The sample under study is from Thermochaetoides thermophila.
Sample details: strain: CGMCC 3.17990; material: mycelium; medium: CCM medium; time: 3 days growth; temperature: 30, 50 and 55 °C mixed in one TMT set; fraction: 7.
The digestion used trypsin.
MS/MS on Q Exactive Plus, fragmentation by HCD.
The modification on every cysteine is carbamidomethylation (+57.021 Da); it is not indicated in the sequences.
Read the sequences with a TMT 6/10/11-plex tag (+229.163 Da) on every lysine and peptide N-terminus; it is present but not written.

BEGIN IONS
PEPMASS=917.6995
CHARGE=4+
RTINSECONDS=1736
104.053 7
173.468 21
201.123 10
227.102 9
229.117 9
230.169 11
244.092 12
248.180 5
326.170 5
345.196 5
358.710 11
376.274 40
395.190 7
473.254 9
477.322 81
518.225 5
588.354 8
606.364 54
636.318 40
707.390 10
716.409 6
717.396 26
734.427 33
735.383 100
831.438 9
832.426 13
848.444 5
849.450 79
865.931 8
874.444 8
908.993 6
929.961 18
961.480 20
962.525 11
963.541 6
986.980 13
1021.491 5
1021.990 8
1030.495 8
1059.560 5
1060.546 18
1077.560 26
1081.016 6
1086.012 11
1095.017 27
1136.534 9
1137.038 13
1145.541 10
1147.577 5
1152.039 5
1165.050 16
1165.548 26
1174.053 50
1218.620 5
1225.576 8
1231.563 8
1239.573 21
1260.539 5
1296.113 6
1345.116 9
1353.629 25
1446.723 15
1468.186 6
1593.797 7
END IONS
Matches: {"DQYVPEVSALDFHQNSETGMLDIDQETK": "99%"}
Formula: C153[13C]8H249N37[15N]2O56S
Precursor mass error: -2.1 ppm
Observed mass: 3666.769 Da
Fragment matches:
376.27	y1
477.32	y2
606.36	y3
734.43	y4
849.45	y5
962.53	y6
1077.56	y7
1225.58	y19(2+)
345.20	b1
473.25	b2
636.32	b3
735.38	b4
961.48	b6
1060.55	b7
1147.58	b8
1218.62	b9
1446.72	b11
1593.80	b12
865.93	b13(2+)
929.96	b14(2+)
986.98	b15(2+)
1030.50	b16(2+)
1095.02	b17(2+)
1145.54	b18(2+)
1174.05	b19(2+)
1239.57	b20(2+)
1296.11	b21(2+)
1353.63	b22(2+)
588.35	y3-H2O
716.41	y4-H2O
717.40	y4-NH3
358.71	y4-H2O(2+)
831.44	y5-H2O
1021.49	b16-H2O(2+)
1021.99	b16-NH3(2+)
1086.01	b17-H2O(2+)
1136.53	b18-H2O(2+)
1137.04	b18-NH3(2+)
1165.05	b19-H2O(2+)
1165.55	b19-NH3(2+)
1345.12	b22-NH3(2+)
707.39	a4
201.12	int(EV-CO)
227.10	int(PE)
229.12	int(EV)
244.09	int(DQ)
326.17	int(VPE)
104.05	M immonium
230.17	tag ion